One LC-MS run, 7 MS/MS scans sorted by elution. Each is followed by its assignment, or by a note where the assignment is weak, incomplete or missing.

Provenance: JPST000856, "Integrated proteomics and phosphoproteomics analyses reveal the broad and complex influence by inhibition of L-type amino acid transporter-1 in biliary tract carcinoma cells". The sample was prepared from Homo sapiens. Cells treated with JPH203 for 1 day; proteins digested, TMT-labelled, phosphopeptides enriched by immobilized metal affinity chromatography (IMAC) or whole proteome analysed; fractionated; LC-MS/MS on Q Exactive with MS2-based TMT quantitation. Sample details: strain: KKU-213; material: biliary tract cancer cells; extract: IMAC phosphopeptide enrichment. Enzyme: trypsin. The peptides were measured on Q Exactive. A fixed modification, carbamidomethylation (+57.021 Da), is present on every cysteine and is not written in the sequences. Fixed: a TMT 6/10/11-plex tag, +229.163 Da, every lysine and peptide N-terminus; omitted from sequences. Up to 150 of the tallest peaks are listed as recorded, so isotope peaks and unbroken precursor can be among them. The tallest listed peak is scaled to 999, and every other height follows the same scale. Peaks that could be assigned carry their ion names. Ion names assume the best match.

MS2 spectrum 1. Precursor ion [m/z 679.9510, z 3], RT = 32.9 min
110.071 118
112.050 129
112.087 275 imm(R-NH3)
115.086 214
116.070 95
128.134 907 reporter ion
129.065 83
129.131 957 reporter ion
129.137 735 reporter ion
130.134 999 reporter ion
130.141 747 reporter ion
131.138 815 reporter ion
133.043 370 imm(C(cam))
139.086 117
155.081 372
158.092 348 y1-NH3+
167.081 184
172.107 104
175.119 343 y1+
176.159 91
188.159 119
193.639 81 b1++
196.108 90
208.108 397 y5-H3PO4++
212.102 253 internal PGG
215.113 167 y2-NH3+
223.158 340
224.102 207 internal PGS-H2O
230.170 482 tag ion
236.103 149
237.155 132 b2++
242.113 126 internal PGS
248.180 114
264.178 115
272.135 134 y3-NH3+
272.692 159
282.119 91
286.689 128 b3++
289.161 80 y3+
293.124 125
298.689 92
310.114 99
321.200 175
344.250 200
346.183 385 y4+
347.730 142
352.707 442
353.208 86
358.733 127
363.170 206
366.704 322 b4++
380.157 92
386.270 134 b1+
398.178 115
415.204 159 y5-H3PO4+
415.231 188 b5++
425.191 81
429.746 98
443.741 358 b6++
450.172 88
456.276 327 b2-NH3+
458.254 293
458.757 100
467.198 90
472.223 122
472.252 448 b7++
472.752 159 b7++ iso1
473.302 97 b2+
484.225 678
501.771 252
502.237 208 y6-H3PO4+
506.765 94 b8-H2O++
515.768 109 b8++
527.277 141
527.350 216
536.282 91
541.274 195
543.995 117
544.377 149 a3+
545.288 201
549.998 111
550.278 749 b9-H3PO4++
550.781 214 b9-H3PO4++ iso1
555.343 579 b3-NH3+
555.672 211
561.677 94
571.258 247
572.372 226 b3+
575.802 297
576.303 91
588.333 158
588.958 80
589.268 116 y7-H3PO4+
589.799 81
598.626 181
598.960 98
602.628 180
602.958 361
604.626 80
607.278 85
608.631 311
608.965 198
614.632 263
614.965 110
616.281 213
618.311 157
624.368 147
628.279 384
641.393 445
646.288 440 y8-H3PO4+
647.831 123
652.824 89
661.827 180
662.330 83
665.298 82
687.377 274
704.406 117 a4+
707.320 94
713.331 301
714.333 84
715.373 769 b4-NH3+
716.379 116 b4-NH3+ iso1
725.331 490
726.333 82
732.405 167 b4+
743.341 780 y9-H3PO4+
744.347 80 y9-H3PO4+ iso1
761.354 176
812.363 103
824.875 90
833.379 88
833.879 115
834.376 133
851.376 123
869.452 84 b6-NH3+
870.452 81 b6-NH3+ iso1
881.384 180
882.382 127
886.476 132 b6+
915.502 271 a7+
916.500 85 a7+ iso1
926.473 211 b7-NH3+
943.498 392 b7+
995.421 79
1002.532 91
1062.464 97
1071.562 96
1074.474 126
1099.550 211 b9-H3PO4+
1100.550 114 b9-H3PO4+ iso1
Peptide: RSVCPGGSS[Phospho]PGSSS[Phospho]GGGR [probable, 90%]; alternatively RSVCPGGSS[Phospho]PGSS[Phospho]SGGGR [outside chance, 5%]

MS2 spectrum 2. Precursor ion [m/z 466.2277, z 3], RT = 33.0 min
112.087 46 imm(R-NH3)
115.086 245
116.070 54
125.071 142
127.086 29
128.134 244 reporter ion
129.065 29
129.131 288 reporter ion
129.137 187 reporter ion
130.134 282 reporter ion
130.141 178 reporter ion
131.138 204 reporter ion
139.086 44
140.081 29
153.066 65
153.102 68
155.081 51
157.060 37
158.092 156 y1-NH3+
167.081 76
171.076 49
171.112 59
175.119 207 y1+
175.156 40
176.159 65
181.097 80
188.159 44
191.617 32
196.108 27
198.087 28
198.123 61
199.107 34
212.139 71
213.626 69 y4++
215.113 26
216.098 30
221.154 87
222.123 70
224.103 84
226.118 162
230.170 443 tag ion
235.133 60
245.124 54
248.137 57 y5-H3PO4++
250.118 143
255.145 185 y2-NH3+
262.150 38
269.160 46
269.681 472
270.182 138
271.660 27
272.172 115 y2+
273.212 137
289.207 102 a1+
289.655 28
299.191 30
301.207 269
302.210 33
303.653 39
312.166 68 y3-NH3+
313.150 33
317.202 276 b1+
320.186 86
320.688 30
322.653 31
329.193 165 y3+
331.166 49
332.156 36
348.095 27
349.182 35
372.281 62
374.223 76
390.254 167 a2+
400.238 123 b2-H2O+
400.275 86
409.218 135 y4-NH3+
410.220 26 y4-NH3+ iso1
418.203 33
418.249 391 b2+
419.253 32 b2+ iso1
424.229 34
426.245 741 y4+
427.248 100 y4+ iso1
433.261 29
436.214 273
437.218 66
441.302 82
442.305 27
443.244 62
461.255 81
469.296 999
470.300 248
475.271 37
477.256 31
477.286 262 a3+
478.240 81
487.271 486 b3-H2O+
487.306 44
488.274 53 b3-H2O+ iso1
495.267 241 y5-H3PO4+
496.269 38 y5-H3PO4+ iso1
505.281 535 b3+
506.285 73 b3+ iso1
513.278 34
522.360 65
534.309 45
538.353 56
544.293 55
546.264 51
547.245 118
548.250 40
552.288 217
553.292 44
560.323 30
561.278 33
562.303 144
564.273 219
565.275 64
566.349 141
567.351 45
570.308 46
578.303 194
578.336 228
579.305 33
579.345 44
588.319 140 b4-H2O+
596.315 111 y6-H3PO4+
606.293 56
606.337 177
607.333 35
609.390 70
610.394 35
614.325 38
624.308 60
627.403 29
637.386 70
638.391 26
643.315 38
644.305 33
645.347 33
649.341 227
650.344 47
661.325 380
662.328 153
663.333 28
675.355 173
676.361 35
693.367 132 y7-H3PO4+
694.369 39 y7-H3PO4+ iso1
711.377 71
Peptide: STSTPTS[Phospho]PGPR [favoured, 75%]; alternatively STST[Phospho]PTSPGPR [outside chance, 15%]; alternatively STSTPT[Phospho]SPGPR [outside chance, 5%]

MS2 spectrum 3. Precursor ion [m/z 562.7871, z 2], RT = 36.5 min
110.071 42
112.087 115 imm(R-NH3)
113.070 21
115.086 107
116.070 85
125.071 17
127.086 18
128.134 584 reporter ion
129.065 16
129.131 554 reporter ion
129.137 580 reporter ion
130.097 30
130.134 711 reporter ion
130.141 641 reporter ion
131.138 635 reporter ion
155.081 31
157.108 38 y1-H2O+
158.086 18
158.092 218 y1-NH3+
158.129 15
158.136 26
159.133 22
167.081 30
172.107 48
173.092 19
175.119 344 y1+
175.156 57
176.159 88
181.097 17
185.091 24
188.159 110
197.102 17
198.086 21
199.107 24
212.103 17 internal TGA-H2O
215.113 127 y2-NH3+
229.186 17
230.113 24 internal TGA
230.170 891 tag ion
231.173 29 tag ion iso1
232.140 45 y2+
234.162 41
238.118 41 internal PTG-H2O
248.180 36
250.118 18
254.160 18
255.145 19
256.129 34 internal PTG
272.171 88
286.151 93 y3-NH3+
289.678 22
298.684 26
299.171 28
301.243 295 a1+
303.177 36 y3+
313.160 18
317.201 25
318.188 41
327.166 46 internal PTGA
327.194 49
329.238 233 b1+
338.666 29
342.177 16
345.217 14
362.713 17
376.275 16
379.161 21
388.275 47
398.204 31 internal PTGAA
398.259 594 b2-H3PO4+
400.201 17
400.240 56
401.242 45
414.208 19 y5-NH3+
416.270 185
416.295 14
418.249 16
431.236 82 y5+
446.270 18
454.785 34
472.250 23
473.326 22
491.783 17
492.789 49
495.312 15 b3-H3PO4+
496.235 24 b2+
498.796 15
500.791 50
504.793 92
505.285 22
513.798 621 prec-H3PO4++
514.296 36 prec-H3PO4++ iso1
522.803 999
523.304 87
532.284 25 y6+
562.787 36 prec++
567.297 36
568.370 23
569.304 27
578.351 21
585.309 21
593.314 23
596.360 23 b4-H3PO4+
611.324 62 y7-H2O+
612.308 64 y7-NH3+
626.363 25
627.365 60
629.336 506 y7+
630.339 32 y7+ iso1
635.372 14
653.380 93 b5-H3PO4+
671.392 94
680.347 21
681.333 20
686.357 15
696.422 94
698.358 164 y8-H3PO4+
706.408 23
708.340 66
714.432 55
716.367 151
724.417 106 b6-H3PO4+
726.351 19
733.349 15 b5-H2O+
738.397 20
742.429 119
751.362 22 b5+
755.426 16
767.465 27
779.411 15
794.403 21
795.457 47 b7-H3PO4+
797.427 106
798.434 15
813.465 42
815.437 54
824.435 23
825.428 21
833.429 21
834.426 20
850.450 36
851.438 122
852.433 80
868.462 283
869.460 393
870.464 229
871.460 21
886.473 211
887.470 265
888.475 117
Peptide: VS[Phospho]PTGAAGR [secure, 99%]

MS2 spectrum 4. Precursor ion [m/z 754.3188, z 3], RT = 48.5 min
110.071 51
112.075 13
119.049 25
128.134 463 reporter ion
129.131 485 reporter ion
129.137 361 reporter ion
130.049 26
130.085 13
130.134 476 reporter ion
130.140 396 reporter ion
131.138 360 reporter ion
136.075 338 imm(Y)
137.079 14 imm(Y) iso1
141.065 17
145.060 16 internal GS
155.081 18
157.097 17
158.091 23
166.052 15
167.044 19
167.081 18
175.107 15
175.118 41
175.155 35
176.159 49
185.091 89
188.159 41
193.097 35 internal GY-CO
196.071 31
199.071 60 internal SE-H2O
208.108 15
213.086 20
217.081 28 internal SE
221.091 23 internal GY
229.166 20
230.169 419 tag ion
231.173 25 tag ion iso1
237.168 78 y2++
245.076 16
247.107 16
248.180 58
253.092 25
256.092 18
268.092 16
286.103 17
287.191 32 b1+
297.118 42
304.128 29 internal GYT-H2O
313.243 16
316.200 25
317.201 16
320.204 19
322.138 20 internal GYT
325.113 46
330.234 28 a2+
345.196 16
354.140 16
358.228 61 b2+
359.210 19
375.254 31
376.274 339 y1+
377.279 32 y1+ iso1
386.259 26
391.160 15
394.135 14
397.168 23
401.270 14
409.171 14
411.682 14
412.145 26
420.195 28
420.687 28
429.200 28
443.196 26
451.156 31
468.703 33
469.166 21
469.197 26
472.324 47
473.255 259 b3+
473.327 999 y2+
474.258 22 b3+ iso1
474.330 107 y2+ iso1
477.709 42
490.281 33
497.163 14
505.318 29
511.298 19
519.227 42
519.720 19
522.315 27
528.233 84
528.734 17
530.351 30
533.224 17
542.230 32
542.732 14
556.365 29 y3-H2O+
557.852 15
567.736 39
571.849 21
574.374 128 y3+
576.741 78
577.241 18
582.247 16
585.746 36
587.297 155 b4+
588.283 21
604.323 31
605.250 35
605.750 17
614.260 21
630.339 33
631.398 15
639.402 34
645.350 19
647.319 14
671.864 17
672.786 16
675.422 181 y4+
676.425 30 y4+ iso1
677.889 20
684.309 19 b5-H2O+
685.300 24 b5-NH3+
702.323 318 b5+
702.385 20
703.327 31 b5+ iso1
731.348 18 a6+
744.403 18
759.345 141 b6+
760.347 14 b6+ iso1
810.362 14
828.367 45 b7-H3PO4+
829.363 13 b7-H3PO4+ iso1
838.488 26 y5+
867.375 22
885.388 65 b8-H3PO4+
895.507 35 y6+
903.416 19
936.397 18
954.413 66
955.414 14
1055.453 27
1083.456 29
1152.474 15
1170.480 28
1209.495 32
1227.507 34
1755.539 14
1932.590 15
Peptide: GADNDGS[Phospho]GSES[Phospho]GYTTPK [uncertain, 50%]; alternatively GADNDGS[Phospho]GS[Phospho]ESGYTTPK [uncertain, 45%]

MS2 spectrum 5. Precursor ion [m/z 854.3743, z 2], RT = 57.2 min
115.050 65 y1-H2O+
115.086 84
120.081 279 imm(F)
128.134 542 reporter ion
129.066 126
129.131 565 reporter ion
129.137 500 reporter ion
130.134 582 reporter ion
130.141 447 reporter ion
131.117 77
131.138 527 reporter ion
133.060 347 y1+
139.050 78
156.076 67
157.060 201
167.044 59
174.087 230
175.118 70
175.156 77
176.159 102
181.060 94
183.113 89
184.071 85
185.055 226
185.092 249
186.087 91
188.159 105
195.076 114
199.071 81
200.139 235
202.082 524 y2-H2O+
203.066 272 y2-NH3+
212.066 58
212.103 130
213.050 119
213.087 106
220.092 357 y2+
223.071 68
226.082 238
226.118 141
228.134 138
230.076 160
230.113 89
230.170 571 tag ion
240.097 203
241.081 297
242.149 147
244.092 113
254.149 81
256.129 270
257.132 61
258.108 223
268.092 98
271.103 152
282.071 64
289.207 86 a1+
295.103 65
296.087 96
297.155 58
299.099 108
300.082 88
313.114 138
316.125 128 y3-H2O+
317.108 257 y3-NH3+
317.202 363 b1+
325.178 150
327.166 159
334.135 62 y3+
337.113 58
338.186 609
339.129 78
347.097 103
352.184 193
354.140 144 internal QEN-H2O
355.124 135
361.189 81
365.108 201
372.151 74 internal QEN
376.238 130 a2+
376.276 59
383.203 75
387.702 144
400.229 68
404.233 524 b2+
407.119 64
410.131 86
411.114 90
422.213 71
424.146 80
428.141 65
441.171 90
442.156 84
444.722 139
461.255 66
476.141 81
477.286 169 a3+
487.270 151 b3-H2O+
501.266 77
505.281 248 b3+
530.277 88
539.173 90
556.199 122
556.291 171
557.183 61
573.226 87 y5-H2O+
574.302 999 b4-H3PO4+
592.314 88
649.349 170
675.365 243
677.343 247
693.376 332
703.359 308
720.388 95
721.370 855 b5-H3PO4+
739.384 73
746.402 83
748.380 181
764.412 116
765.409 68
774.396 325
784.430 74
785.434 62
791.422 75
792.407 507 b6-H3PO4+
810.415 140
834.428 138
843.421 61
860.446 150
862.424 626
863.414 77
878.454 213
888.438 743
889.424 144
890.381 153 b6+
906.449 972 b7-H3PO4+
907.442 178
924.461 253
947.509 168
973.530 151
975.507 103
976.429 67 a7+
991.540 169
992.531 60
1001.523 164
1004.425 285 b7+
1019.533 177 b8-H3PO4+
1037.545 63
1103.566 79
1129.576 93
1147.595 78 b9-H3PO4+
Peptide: SSTS[Phospho]FANIQENSN [secure, 98%]

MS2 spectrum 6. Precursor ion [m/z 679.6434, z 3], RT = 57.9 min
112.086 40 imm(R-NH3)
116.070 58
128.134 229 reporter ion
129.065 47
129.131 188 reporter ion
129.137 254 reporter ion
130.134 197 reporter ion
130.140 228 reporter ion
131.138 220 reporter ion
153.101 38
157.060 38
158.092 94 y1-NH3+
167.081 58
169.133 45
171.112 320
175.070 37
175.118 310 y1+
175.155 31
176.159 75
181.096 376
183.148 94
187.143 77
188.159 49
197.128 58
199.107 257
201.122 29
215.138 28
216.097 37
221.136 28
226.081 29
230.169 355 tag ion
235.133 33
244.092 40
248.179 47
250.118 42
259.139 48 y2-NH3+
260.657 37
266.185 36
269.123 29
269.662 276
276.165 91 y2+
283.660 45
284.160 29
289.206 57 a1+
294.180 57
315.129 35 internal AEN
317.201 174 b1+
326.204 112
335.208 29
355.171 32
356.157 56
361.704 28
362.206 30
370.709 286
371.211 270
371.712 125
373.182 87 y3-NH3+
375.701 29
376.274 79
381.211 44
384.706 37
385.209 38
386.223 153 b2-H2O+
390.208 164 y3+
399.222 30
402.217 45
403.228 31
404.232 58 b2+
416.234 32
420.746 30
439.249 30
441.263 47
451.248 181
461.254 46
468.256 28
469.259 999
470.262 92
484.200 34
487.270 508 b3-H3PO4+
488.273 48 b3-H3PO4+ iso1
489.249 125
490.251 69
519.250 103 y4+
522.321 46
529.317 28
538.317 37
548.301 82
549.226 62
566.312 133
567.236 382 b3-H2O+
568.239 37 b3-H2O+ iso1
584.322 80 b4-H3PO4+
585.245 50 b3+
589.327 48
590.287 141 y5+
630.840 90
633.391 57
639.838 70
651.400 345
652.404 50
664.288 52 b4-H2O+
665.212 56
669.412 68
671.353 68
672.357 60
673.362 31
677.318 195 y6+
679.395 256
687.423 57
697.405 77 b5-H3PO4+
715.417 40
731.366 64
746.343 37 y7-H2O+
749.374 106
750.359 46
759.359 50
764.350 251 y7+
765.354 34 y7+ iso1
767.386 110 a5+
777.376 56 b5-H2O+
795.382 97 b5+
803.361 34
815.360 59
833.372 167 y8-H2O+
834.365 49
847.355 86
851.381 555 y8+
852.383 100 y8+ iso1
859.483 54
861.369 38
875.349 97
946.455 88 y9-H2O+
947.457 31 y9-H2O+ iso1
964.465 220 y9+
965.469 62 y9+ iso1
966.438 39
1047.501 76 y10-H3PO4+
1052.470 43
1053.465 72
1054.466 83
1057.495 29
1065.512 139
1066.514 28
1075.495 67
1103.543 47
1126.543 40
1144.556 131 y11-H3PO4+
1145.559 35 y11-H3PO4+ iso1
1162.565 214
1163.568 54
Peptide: SST[Phospho]PLPT[Phospho]ISSSAENTR [uncertain, 55%]; alternatively SS[Phospho]TPLPT[Phospho]ISSSAENTR [outside chance, 30%]; alternatively SS[Phospho]T[Phospho]PLPTISSSAENTR [outside chance, 15%]

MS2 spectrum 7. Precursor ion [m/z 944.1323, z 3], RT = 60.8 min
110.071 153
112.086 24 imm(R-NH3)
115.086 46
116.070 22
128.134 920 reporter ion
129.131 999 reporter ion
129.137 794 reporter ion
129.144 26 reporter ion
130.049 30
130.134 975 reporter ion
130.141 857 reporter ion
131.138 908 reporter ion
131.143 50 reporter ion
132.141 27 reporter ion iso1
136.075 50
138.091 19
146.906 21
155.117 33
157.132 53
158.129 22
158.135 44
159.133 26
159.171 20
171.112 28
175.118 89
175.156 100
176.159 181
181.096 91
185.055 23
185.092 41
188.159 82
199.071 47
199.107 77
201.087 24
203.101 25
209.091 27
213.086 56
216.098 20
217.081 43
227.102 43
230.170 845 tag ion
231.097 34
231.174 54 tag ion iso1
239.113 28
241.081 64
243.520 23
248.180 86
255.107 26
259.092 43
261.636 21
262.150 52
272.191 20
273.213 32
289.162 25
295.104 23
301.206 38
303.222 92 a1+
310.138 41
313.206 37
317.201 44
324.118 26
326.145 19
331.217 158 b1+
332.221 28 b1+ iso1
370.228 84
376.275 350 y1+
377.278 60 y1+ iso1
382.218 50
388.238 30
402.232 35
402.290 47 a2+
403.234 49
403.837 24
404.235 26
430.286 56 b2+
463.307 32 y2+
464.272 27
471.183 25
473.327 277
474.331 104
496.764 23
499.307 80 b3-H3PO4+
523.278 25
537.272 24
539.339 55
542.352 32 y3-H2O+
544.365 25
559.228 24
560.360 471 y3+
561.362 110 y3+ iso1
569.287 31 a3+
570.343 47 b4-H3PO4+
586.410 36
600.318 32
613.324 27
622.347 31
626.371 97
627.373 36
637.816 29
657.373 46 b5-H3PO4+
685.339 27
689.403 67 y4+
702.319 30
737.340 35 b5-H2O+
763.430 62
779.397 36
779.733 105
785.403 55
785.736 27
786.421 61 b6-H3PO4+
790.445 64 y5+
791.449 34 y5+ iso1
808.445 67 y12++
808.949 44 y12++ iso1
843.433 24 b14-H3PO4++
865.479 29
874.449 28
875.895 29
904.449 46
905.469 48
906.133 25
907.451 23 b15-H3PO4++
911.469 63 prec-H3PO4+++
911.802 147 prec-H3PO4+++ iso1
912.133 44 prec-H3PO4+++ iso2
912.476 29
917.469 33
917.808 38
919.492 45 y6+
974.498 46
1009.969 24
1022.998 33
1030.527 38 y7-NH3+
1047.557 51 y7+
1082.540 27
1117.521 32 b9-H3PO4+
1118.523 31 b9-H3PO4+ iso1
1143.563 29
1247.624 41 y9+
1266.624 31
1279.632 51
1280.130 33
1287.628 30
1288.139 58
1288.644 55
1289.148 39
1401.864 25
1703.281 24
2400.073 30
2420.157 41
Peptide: TVS[Phospho]ASESEDRLVAEQETEPSK [probable, 95%]